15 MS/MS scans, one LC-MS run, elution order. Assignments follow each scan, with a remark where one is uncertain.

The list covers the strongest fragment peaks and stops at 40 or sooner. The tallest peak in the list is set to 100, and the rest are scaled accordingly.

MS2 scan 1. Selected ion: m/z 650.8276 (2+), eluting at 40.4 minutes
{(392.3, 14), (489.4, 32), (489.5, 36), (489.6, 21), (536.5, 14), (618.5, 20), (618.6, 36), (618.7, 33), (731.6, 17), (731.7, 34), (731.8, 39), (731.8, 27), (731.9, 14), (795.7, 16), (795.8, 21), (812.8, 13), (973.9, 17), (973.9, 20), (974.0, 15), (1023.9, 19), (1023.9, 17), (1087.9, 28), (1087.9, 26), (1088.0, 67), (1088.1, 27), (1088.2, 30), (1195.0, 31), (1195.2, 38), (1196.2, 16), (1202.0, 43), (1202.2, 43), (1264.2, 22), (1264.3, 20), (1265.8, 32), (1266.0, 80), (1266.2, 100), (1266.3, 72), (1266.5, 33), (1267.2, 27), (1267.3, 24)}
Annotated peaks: 489.5 (y4), 618.6 (y5), 731.8 (y6), 973.9 (y8), 1088.0 (y9), 1202.0 (y10), 812.8 (b7), 795.8 (b7-NH3), 1023.9 (b9-NH3)
Proposed peptides: {"VNNNQLEDINK": "high"}

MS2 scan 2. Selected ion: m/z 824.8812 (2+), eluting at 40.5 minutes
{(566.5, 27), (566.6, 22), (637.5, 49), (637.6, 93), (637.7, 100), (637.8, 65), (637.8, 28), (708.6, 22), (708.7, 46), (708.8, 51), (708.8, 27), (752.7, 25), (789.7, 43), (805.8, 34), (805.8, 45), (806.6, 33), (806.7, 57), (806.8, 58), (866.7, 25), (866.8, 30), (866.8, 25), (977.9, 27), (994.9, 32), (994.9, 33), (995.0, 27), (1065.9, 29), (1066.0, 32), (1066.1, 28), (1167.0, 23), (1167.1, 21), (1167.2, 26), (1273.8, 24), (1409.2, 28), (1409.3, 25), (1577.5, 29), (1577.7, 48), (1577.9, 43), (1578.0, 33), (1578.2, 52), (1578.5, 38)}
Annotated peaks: 637.7 (y5), 752.7 (y6), 866.8 (y7), 994.9 (y8), 1065.9 (y9), 1167.0 (y10), 977.9 (y8-NH3), 566.5 (b5-H2O)
Proposed peptides: {"(-17.03)-QELETAQNDGNYKR": "high"}

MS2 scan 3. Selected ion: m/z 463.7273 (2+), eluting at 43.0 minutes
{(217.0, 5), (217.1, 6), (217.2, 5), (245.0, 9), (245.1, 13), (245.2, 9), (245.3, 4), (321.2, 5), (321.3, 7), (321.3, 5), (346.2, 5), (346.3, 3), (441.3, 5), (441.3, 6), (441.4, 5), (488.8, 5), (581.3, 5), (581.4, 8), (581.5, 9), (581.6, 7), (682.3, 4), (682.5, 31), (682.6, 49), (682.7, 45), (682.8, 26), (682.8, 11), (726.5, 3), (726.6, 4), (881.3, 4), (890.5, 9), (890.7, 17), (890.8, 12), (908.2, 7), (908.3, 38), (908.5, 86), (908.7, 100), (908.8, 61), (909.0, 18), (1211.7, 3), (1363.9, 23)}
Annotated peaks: 321.3 (y3), 581.5 (y5), 682.6 (y6), 245.1 (b2), 346.2 (b3), 441.3 (b4-H2O)
Proposed peptides: {"DETLFSSK": "high"}

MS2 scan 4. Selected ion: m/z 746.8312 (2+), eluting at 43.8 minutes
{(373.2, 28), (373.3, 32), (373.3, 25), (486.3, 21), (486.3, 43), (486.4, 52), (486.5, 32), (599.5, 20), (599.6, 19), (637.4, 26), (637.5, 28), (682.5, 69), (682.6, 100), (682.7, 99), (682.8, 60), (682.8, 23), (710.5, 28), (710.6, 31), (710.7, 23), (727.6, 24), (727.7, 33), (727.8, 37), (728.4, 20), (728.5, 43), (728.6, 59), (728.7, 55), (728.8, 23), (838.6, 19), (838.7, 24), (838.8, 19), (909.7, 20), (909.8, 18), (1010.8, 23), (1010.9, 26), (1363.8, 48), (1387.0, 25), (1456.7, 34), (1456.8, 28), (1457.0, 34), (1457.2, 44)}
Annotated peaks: 710.6 (y6), 838.7 (y7), 909.7 (y8), 1010.9 (y9), 637.5 (b6-H2O)
Proposed peptides: {"(-17.03)-QELETAQNDGNYK": "high"}

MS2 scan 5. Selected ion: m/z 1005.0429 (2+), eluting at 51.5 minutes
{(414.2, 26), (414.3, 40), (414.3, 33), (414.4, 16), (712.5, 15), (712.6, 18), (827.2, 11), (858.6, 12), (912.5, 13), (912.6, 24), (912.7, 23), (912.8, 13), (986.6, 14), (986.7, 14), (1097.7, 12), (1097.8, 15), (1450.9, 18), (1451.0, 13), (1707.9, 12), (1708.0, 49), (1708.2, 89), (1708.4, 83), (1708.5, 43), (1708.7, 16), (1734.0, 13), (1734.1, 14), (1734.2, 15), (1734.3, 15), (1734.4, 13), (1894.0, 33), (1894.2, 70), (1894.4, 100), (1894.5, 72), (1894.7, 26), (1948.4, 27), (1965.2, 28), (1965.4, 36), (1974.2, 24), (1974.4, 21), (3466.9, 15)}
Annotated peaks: 912.6 (y8), 1708.2 (y16), 1894.4 (y18), 712.6 (b7), 1097.8 (b11), 1450.9 (b14), 1734.2 (b17), 858.6 (b17-H2O++)
Proposed peptides: {"DADVVVITAGRPQKPGETR": "high"}

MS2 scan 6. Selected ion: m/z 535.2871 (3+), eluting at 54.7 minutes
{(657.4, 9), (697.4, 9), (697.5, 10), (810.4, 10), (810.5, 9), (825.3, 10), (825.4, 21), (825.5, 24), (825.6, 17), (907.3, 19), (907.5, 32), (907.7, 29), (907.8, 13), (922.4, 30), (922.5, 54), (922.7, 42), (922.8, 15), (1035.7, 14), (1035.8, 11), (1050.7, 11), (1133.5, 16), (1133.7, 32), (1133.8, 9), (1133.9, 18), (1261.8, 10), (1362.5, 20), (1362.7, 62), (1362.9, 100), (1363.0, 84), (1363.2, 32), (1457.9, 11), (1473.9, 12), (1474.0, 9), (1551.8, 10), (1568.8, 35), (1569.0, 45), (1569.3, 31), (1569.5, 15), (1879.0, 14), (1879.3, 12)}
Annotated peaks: 657.4 (y5), 907.5 (y7), 1133.7 (y9), 1261.8 (y10), 1362.9 (y11), 697.5 (b6), 810.4 (b7), 1457.9 (b12), 1473.9 (y12-NH3)
Proposed peptides: {"LQTKPELHEYFAK": "high"}

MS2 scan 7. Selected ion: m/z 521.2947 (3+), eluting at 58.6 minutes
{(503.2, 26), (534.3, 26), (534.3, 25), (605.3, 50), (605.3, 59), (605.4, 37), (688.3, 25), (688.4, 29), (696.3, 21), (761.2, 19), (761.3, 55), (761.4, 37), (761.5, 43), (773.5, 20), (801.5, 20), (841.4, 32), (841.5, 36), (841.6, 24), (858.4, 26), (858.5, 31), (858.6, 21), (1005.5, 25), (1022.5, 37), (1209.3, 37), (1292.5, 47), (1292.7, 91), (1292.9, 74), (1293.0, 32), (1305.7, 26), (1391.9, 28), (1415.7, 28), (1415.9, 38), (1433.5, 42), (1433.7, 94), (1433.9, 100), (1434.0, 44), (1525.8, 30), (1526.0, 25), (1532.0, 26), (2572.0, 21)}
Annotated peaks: 534.3 (y5), 605.3 (y6), 761.3 (y8), 1433.9 (y15), 688.4 (b7), 801.5 (b8), 858.5 (b9), 1415.9 (b15), 773.5 (a8)
Proposed peptides: {"KGNALFGIGVASGKDK": "very high"}

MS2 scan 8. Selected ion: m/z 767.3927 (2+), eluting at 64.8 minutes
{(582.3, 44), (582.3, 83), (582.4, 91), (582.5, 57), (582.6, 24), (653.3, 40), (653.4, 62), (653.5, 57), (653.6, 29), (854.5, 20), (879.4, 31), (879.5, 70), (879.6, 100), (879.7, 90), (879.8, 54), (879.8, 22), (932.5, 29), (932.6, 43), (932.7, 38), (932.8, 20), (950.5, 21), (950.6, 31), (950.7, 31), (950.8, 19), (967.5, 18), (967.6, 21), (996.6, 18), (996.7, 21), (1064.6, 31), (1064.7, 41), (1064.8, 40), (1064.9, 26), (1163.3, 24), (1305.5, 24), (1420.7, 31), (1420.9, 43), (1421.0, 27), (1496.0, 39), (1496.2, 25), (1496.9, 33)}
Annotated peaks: 854.5 (y7), 967.6 (y8), 1420.9 (y12), 950.5 (y8-NH3), 1305.5 (y11-H2O), 653.6 (y11-H2O++)
Proposed peptides: {"IPENLIEYEGQTK": "high"}

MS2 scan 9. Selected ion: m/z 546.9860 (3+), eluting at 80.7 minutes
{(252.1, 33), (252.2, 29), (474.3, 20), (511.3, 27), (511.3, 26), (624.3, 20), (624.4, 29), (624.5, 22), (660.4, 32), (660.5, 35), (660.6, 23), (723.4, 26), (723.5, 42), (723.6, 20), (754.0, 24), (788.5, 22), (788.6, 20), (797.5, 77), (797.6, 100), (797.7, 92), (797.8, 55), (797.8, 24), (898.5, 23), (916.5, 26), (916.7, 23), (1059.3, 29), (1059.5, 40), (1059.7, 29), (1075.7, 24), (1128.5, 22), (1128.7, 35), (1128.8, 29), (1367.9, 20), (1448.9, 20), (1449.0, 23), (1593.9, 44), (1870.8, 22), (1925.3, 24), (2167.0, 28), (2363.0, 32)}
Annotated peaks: 252.1 (y4++), 660.5 (y6), 788.5 (y7), 916.5 (y8), 1128.7 (y10), 511.3 (b6), 624.4 (b7), 723.5 (b8), 898.5 (y8-H2O), 1367.9 (y13-H2O)
Proposed peptides: {"GPVASVLVQQGTLEIK": "high"}

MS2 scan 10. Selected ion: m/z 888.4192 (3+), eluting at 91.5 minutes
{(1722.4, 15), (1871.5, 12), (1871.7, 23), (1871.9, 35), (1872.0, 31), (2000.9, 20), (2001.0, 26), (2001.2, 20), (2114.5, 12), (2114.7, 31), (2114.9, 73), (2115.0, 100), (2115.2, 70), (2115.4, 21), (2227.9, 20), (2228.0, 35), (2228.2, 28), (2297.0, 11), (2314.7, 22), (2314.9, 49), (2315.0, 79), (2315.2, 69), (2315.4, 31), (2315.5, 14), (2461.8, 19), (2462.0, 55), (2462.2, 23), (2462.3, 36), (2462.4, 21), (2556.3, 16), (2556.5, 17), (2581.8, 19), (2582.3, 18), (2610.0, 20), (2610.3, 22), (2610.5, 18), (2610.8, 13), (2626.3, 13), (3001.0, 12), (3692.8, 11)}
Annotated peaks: 1871.9 (y17), 2001.0 (y18), 2115.0 (y19), 2228.0 (y20), 2315.0 (y21), 2462.0 (y22), 2297.0 (y21-H2O)
Proposed peptides: {"SNFSLNEDEMEIGIGIHGEPGVYR": "high"}

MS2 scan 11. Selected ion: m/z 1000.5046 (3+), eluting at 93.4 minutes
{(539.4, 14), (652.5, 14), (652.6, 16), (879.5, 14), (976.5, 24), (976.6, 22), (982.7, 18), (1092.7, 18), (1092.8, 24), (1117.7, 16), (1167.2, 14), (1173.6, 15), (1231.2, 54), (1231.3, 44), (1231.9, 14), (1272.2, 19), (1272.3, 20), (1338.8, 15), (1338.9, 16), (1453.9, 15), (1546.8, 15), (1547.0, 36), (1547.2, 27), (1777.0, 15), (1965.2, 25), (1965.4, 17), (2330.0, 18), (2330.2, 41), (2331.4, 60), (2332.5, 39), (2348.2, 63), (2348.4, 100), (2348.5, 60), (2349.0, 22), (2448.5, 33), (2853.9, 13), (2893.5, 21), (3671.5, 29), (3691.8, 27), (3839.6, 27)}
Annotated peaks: 879.5 (y7), 1092.8 (y9), 1547.0 (y13), 2348.4 (y20), 1231.2 (y21++), 539.4 (b5), 652.6 (b6), 1338.9 (b12), 1453.9 (b13), 2448.5 (b22), 2853.9 (b25), 976.5 (y8-NH3), 1777.0 (b16-H2O)
Proposed peptides: {"INVLVIDNQTNNDPDELVNNNVEYLK": "high"}

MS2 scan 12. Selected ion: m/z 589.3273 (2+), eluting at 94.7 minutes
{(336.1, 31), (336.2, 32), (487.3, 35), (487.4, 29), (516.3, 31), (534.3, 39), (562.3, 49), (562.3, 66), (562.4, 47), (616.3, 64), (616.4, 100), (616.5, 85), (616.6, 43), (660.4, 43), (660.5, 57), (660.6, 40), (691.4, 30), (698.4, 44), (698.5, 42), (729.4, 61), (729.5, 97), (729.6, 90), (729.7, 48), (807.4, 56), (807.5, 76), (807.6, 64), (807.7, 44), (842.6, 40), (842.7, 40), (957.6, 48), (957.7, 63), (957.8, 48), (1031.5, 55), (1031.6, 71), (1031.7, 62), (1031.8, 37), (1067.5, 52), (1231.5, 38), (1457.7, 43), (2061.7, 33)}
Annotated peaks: 487.3 (y4), 616.4 (y5), 729.5 (y6), 842.6 (y7), 957.7 (y8), 336.2 (b3), 562.3 (b5), 691.4 (b6), 1031.6 (b9)
Proposed peptides: {"GYDLLENIIK": "high"}

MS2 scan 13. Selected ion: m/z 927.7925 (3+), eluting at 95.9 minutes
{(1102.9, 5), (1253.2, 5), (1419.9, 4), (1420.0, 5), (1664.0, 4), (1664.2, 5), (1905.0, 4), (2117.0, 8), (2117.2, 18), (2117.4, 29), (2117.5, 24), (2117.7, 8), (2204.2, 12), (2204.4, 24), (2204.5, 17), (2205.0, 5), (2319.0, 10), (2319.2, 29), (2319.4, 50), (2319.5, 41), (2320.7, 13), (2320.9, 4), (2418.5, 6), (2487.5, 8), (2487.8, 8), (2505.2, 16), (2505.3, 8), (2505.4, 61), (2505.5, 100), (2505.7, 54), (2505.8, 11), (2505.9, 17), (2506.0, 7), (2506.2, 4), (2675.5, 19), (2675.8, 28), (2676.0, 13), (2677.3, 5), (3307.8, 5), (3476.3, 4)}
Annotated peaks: 1420.0 (y12), 1664.2 (y14), 1905.0 (y16), 2117.4 (y18), 2204.4 (y19), 1102.9 (y19++), 2319.4 (y20), 2418.5 (y21), 2505.5 (y22), 1253.2 (y22++), 2487.5 (y22-H2O)
Proposed peptides: {"YISVDSPDQIDEPITHFYIVTNSK": "high"}

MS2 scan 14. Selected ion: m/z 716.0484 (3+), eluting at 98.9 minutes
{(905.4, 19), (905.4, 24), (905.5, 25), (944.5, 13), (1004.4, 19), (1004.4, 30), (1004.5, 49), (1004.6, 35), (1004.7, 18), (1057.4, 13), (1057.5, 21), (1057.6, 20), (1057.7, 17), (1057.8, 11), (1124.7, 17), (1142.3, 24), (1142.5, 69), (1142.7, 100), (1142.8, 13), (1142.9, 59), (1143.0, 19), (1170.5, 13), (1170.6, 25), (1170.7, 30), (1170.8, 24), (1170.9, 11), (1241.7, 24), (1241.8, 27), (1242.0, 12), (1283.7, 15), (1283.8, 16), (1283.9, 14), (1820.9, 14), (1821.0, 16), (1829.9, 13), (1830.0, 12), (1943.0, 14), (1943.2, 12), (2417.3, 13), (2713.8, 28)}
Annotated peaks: 1142.7 (y11), 1241.8 (y12), 905.5 (b8), 1004.5 (b9), 1829.9 (b17), 1943.0 (b18), 1124.7 (y11-H2O)
Proposed peptides: {"IGDEYDIVVPDTQLSLAIGK": "low"}

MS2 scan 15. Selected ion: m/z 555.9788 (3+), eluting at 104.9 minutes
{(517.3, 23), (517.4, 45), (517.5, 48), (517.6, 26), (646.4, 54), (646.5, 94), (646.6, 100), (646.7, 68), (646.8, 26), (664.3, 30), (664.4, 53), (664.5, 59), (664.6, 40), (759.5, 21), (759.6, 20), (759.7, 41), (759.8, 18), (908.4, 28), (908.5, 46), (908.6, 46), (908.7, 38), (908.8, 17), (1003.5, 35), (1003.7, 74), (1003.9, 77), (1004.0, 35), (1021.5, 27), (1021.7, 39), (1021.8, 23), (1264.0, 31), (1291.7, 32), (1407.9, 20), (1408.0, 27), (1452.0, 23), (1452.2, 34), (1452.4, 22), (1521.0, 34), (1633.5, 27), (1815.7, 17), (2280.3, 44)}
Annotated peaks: 517.5 (y10++), 1452.0 (y14)
Proposed peptides: {"TLTGIFPAYLNALSGK": "low"}

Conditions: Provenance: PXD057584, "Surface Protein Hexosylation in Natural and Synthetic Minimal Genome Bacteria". Organisms in this study: Mycoplasmoides genitalium G37 and Mycoplasma mycoides subsp. capri str. GM12. The study tests whether the surface protein hexosylation system, which uses hexoses cleaved from exogenous oligosaccharides, is conserved in minimal-genome mycoplasmas, including the synthetic minimal bacterium JCVI-Syn3A. Membrane-enriched proteins were digested and analysed by LC-MS/MS to find hexosylated peptides and sites. Sample details: strain: JCVI-Syn3A; material: membrane-enriched cell fraction; genotype: synthetic minimal genome; medium: SP4 medium with 3 mg/mL maltose; time: stationary phase; extract: trypsin/Lys-C digest, C18 cleanup. Protease: trypsin. The instrument in this experiment was LTQ Orbitrap Velos Pro. Fragments were measured at unit resolution, so match them within 0.5 m/z.